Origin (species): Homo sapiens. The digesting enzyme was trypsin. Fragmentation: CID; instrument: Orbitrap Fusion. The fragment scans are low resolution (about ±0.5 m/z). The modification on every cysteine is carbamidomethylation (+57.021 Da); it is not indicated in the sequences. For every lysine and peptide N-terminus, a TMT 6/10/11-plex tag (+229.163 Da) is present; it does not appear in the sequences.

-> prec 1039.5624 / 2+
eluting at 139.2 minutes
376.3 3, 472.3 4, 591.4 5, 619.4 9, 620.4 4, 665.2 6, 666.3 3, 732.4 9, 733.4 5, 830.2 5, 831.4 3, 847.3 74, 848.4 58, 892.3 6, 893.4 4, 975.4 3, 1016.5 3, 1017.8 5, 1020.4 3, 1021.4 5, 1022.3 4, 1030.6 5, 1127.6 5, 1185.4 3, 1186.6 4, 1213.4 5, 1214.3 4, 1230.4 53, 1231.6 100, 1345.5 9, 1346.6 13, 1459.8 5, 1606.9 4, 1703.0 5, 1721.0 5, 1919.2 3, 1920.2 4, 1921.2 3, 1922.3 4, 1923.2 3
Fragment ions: [(376.3, "y1"), (665.2, "y3"), (892.3, "y5"), (1020.4, "y6"), (1230.4, "y8"), (1345.5, "y9"), (472.3, "b2"), (619.4, "b3"), (732.4, "b4"), (847.3, "b5"), (1185.4, "b8"), (1213.4, "y8-NH3"), (830.2, "b5-NH3"), (591.4, "a3"), (620.4, "b3 isotope"), (666.3, "y3 isotope"), (733.4, "b4 isotope"), (831.4, "b5-NH3 isotope"), (893.4, "y5 isotope"), (1214.3, "y8-NH3 isotope")]
Putative peptide: QNFIDPLQNLCEK picked at isotope +1, 0.90
PTMs: only the fixed ones; Monoisotopic mass: 2076.1080 Da; Explained intensity: 47%; Bond coverage: 8 of 12; Neutral mass: 2077.110 Da (M+1 peak)